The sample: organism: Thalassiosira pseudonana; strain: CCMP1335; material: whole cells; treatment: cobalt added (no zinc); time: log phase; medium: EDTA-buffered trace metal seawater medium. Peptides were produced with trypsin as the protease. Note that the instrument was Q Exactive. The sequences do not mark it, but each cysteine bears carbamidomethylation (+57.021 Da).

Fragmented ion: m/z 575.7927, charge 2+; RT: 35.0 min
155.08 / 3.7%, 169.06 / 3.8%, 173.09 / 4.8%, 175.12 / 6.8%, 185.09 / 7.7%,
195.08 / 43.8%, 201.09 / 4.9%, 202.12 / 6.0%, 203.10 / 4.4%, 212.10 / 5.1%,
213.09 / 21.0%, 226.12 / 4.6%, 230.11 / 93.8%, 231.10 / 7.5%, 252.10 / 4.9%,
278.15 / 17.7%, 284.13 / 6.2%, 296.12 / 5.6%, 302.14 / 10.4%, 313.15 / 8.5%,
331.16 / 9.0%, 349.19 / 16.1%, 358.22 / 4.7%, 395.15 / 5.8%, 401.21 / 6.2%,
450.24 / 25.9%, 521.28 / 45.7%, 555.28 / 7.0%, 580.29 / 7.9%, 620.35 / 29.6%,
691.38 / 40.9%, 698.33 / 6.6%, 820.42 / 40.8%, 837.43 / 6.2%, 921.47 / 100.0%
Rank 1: TQTEAVATAMK - 99%
Precursor error: +0.8 ppm
Backbone bonds with an ion: 8 of 10
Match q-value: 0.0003
Protein match: Synthase of ATP synthase (THAPSDRAFT_29359, B8C8L2)
Stretches of unproven order: T1-Q2, M10-K11
What each peak is:
internal AT-H2O 155.08
internal AT 173.09
internal EA 201.09
a2 202.12
internal TE-CO 203.10
b2-H2O 212.10
b2-NH3 213.09
b2 230.11
internal TE 231.10
y2 278.15
internal TEA-H2O 284.13
internal TEA 302.14
b3-H2O 313.15
b3 331.16
y3 349.19
internal TEAV 401.21
y4 450.24
y5 521.28
y6 620.35
y7 691.38
y8 820.42
y9 921.47